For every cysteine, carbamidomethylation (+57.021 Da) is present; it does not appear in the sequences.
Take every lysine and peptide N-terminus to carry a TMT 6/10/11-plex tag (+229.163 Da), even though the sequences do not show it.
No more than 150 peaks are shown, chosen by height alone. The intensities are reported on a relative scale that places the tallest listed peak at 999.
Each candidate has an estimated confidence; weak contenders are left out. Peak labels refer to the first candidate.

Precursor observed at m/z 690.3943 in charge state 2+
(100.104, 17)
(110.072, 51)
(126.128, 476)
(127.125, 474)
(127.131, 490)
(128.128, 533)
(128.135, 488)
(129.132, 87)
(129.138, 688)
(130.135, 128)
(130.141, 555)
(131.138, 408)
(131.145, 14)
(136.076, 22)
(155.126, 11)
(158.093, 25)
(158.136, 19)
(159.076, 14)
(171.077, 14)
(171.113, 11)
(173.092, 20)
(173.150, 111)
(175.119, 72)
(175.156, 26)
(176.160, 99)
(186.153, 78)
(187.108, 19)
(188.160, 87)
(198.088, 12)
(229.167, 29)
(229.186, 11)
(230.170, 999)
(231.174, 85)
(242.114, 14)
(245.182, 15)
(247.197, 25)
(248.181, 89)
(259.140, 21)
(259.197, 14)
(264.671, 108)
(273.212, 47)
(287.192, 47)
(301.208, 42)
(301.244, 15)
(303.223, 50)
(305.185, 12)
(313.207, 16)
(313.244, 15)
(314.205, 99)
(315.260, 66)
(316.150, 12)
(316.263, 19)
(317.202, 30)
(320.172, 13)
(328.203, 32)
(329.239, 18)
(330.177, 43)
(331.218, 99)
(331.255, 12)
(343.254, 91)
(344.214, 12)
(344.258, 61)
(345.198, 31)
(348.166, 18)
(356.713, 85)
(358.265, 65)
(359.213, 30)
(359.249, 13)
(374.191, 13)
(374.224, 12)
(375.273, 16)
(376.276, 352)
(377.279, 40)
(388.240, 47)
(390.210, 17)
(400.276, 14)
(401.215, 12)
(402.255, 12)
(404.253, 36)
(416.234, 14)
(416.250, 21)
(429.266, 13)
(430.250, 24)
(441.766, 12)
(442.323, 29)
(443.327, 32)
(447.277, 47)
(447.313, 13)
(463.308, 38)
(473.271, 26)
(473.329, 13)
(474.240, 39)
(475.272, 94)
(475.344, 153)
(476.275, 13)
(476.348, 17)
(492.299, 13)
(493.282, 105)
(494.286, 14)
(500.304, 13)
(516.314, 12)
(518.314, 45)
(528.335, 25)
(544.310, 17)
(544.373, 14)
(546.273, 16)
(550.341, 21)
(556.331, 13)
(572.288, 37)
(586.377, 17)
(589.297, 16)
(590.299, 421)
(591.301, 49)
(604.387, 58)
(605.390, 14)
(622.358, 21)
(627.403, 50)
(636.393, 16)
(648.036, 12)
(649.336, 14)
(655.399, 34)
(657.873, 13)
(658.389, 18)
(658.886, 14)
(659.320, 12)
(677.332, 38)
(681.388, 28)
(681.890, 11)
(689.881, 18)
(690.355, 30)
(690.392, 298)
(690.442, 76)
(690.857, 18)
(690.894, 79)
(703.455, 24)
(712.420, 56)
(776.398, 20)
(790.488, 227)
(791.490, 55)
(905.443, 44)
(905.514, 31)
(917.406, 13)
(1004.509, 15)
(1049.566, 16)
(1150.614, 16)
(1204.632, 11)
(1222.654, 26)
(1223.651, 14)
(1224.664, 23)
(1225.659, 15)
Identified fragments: {"376.28": "y1", "475.34": "y2", "604.39": "y3", "703.46": "y4", "790.49": "y5", "905.51": "y6", "1049.57": "y8", "331.22": "b1", "388.24": "b2", "475.27": "b3", "590.30": "b4", "677.33": "b5", "776.40": "b6", "905.44": "b7", "1004.51": "b8", "358.27": "y1-H2O", "359.25": "y1-NH3", "586.38": "y3-H2O", "572.29": "b4-H2O", "659.32": "b5-H2O", "303.22": "a1", "447.28": "a3", "649.34": "a5", "681.39": "prec-H2O++", "690.39": "prec++", "316.15": "internal-SVE", "230.17": "whole tag", "126.13": "tag reporter", "127.13": "tag reporter", "127.13": "tag reporter", "128.13": "tag reporter", "128.14": "tag reporter", "129.13": "tag reporter", "129.14": "tag reporter", "130.14": "tag reporter", "130.14": "tag reporter", "131.14": "tag reporter", "131.15": "tag reporter", "231.17": "whole tag M+1", "377.28": "y1 M+1", "476.28": "b3 M+1", "476.35": "y2 M+1", "591.30": "b4 M+1", "605.39": "y3 M+1", "681.89": "prec-H2O++ M+1", "690.89": "prec++ M+1", "791.49": "y5 M+1"}
Candidates:
1. TGSN(deam)SVEVK: confident
PTMs: deamidation on N4
Molecular formula: C53[13C]8H104N12[15N]2O21
Calculated mass: 1378.7710 Da
Matched intensity: 72%
Bond coverage: 8 of 8
Observed mass: 1378.774 Da

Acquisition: Origin (species): Emiliania huxleyi. The peptides result from digestion with trypsin. Setup: Q Exactive HF, HCD.